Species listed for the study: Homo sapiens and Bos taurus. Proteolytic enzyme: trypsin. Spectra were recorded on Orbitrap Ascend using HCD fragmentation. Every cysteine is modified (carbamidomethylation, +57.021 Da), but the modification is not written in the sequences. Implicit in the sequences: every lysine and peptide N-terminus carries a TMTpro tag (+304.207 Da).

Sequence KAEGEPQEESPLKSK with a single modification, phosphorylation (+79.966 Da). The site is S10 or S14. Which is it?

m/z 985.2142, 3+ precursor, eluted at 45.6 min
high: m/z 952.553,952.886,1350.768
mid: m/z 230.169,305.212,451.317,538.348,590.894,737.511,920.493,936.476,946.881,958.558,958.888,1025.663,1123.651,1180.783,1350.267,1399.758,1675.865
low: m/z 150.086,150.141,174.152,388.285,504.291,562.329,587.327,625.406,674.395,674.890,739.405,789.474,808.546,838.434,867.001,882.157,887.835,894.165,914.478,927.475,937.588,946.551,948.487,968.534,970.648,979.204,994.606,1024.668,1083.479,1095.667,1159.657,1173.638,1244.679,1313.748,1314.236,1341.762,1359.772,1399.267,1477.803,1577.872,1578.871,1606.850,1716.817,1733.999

Ion evidence (y2+ at 538.348, y5++ at 590.894 and y5+ at 1180.783) fits S10, not S14. Modification site S10, peptide KAEGEPQEES(+79.97)PLKSK.

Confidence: very strong
Peak labels: 952.886 is parent-H3PO4+++ M+1; 952.553 is parent-H3PO4+++; 590.894 is y5++; 1123.651 is b5+; 1675.865 is b10-H3PO4+; 538.348 is y2+; 451.317 is y1+; 305.212 is intact tag; 737.511 is b1+; 1180.783 is y5+; 562.329 is b5++; 867.001 is y10-H3PO4++; 838.434 is b10-H3PO4++; 937.588 is b3+; 1159.657 is b13-H3PO4++; 674.890 is b7++; 970.648 is y3+; 979.204 is parent-H2O+++; 1606.850 is b9+; 739.405 is b8++; 1477.803 is b8+; 625.406 is y6-H3PO4++; 994.606 is b4+; 674.395 is y6++; 808.546 is b2+